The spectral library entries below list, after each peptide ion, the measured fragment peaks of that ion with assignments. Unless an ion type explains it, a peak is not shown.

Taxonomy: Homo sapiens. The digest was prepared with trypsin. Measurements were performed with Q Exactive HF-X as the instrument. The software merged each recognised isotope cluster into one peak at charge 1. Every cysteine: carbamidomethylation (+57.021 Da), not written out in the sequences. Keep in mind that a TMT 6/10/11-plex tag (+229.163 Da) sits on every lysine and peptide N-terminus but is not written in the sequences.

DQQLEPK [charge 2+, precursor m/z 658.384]
Mz 230.170 Int 29 <intact tag>; Mz 345.197 Int 14 <b1>; Mz 376.275 Int 9 <y1>;
Mz 445.260 Int 2 <a2>; Mz 473.256 Int 6 <b2>; Mz 473.329 Int 40 <y2>;
Mz 573.319 Int 5 <a3>; Mz 584.359 Int 2 <y3-H2O>; Mz 601.314 Int 11 <b3>;
Mz 602.371 Int 4 <y3>; Mz 649.378 Int 2 <p-H2O^2>; Mz 686.404 Int 3 <a4>;
Mz 714.398 Int 10 <b4>; Mz 715.453 Int 4 <y4>; Mz 815.447 Int 4 <a5>;
Mz 843.441 Int 24 <b5>; Mz 843.507 Int 2 <y5>; Mz 971.570 Int 3 <y6>;
Mz 1315.758 Int 100 <p>
Estimated probability: 99%

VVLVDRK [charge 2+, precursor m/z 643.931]
Mz 230.170 Int 22 <intact tag>; Mz 301.243 Int 4 <a1>; Mz 329.238 Int 6 <b1>;
Mz 376.276 Int 7 <y1>; Mz 428.308 Int 4 <b2>; Mz 532.378 Int 8 <y2>;
Mz 541.392 Int 3 <b3>; Mz 634.926 Int 1 <p-H2O^2>; Mz 755.488 Int 5 <b5>;
Mz 859.558 Int 3 <y5>; Mz 941.598 Int 1 <y6-NH3>; Mz 958.626 Int 5 <y6>;
Mz 1286.859 Int 100 <p>
Estimated probability: 98%

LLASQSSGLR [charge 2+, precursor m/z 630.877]
Mz 158.092 Int 5 <y1-NH3>; Mz 175.119 Int 16 <y1>; Mz 230.170 Int 30 <intact tag>;
Mz 271.176 Int 2 <y2-NH3>; Mz 315.259 Int 8 <a1>; Mz 328.198 Int 2 <y3-NH3>;
Mz 343.254 Int 15 <b1>; Mz 432.257 Int 2 <y4>; Mz 456.338 Int 8 <b2>;
Mz 527.376 Int 8 <b3>; Mz 614.408 Int 5 <b4>; Mz 734.379 Int 5 <y7>;
Mz 742.468 Int 4 <b5>; Mz 805.416 Int 10 <y8>; Mz 829.500 Int 2 <b6>;
Mz 916.530 Int 2 <b7>; Mz 918.500 Int 15 <y9>; Mz 973.552 Int 6 <b8>;
Mz 1260.747 Int 100 <p>
Estimated probability: 99%

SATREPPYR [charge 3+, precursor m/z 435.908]
Mz 102.055 Int 8 <E immonium>; Mz 112.087 Int 15 <R-NH3 immonium>; Mz 136.076 Int 11 <Y immonium>;
Mz 158.093 Int 20 <y1-NH3>; Mz 175.119 Int 100 <y1>; Mz 230.170 Int 86 <intact tag>;
Mz 388.240 Int 15 <b2>; Mz 532.288 Int 36 <y4>; Mz 645.388 Int 15 <b4>;
Mz 746.436 Int 20 <a5>; Mz 774.432 Int 21 <b5>
Estimated probability: 98%